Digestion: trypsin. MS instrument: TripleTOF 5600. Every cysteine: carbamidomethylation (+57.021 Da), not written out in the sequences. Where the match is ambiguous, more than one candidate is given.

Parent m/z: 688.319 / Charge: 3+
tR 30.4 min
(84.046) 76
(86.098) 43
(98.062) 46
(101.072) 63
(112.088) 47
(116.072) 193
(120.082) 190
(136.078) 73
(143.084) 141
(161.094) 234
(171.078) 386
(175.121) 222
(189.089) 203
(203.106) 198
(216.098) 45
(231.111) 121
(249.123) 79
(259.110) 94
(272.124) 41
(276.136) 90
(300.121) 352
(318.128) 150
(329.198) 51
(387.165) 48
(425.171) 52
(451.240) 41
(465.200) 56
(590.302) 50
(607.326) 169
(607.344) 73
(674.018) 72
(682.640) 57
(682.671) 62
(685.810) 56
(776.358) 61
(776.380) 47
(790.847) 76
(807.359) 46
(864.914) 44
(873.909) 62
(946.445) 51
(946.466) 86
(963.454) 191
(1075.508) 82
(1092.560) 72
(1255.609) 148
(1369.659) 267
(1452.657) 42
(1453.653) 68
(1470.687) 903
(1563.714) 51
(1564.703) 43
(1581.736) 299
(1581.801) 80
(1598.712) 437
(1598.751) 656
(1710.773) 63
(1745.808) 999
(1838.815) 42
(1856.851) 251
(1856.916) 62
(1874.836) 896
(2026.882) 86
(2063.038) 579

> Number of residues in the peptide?
It has 17 residues.

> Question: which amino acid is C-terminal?
Arginine, written R.

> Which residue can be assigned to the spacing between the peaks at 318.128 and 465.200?
The gap comes to 147.072. The residue that fits is phenylalanine (F), residue mass 147.068.

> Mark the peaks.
[(175.121, "y1+"), (607.326, "y4+"), (1092.560, "y9+"), (1255.609, "y10+"), (1369.659, "y11+"), (1470.687, "y12+"), (1598.751, "y13+"), (1745.808, "y14+"), (1874.836, "y15+"), (189.089, "b2+"), (318.128, "b3+"), (465.200, "b4+"), (590.302, "y4-NH3+"), (776.358, "y6-NH3+"), (946.466, "y8-NH3+"), (1075.508, "y9-NH3+"), (1453.653, "y12-NH3+"), (1581.736, "y13-NH3+"), (864.914, "y14-NH3++"), (1856.851, "y15-H2O+"), (171.078, "b2-H2O+"), (300.121, "b3-H2O+"), (161.094, "a2+"), (682.640, "precursor-NH3+++"), (216.098, "int(TN)"), (276.136, "int(FQ)"), (86.098, "L/I immonium"), (101.072, "Q immonium"), (112.088, "R-NH3 immonium"), (120.082, "F immonium"), (136.078, "Y immonium")]

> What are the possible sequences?
STEFQTNYEGLADRFER
Match probability: 0.99
Other candidates: nothing close